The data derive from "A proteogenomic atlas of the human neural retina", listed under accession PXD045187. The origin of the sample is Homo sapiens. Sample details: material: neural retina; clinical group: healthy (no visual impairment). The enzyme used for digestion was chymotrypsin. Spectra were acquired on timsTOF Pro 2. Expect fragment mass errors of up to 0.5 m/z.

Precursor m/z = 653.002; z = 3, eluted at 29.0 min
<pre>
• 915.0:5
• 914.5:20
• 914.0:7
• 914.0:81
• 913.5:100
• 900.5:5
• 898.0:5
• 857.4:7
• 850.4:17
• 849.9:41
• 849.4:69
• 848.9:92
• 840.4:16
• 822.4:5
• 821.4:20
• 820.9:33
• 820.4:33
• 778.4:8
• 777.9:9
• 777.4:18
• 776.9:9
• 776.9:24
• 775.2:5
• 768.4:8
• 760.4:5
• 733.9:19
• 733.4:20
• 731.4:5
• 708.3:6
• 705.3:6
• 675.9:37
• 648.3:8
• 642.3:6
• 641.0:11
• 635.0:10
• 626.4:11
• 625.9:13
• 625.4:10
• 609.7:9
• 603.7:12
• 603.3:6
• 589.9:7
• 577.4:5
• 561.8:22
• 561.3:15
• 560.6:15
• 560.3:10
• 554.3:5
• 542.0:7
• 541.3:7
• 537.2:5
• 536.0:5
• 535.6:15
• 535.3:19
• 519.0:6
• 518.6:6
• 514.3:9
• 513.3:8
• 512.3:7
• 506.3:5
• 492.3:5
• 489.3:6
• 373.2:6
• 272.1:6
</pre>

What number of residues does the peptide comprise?
19 residues.

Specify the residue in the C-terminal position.
Leucine or isoleucine (L/I)

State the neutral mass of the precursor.
A neutral mass of 1955.984 Da follows from (m/z − 1.00728) × 3.

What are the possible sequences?
ARGLDPERIIGATDSSGEL (prob. 0.99)

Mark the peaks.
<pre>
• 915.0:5 [none]
• 914.5:20 [none]
• 914.0:7 [none]
• 914.0:81 [none]
• 913.5:100 [b18++]
• 900.5:5 [none]
• 898.0:5 [none]
• 857.4:7 [none]
• 850.4:17 [none]
• 849.9:41 [none]
• 849.4:69 [none]
• 848.9:92 [b17++]
• 840.4:16 [none]
• 822.4:5 [none]
• 821.4:20 [none]
• 820.9:33 [none]
• 820.4:33 [b16++]
• 778.4:8 [none]
• 777.9:9 [none]
• 777.4:18 [none]
• 776.9:9 [none]
• 776.9:24 [b15++]
• 775.2:5 [none]
• 768.4:8 [none]
• 760.4:5 [none]
• 733.9:19 [none]
• 733.4:20 [b14++]
• 731.4:5 [none]
• 708.3:6 [y7]
• 705.3:6 [none]
• 675.9:37 [b13++]
• 648.3:8 [none]
• 642.3:6 [none]
• 641.0:11 [none]
• 635.0:10 [none]
• 626.4:11 [none]
• 625.9:13 [none]
• 625.4:10 [b12++]
• 609.7:9 [y12++ or b18+++]
• 603.7:12 [none]
• 603.3:6 [none]
• 589.9:7 [b11++]
• 577.4:5 [none]
• 561.8:22 [none]
• 561.3:15 [b10++]
• 560.6:15 [none]
• 560.3:10 [none]
• 554.3:5 [none]
• 542.0:7 [none]
• 541.3:7 [none]
• 537.2:5 [none]
• 536.0:5 [none]
• 535.6:15 [none]
• 535.3:19 [none]
• 519.0:6 [none]
• 518.6:6 [none]
• 514.3:9 [none]
• 513.3:8 [b5]
• 512.3:7 [none]
• 506.3:5 [none]
• 492.3:5 [y5]
• 489.3:6 [none]
• 373.2:6 [none]
• 272.1:6 [none]
</pre>

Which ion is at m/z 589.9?
m/z 589.9, ion b11++, the first 11 residues (ARGLDPERIIG), charge 2+.

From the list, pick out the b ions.
b5, b10, b11, b12, b13, b14, b15, b16, b17 and b18.

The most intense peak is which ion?
m/z 913.5 corresponds to b18++, i.e. the first 18 residues (ARGLDPERIIGATDSSGE), charge 2+.